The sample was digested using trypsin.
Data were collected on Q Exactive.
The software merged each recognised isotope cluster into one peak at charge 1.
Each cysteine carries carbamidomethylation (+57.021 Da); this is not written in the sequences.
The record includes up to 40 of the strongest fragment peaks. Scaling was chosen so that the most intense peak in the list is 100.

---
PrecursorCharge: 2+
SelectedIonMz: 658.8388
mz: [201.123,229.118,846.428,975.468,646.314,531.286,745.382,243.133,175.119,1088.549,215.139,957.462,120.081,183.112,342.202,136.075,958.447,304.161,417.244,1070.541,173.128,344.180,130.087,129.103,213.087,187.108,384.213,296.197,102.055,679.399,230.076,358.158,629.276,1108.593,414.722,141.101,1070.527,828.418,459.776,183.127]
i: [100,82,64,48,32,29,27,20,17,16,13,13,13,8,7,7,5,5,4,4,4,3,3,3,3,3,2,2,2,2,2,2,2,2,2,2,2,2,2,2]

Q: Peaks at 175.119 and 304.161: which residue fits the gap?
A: The step is 129.042; glutamate (E) has residue mass 129.043 and matches it.

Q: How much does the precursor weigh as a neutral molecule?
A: Computed: 1315.663 Da. Method: (m/z − 1.00728) × 2.

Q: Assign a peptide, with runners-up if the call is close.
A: DLLETVDNLER (0.99)

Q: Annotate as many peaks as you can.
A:
* 102.055 = imm(E)
* 175.119 = y1
* 201.123 = a2
* 215.139 = int(LE-CO)
* 229.118 = b2
* 230.076 = int(DN)
* 243.133 = int(LE)
* 304.161 = y2
* 342.202 = b3
* 344.180 = int(LET)
* 417.244 = y3
* 531.286 = y4
* 646.314 = y5
* 745.382 = y6
* 828.418 = y7-H2O
* 846.428 = y7
* 957.462 = y8-H2O
* 958.447 = y8-NH3
* 975.468 = y8
* 1070.541 = y9-H2O
* 1088.549 = y9

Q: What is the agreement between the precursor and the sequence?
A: The computed m/z is 658.8383; the error is therefore +0.8 ppm.

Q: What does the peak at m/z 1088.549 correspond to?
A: m/z 1088.549 represents y9, namely the last 9 residues (LETVDNLER), charge 1+.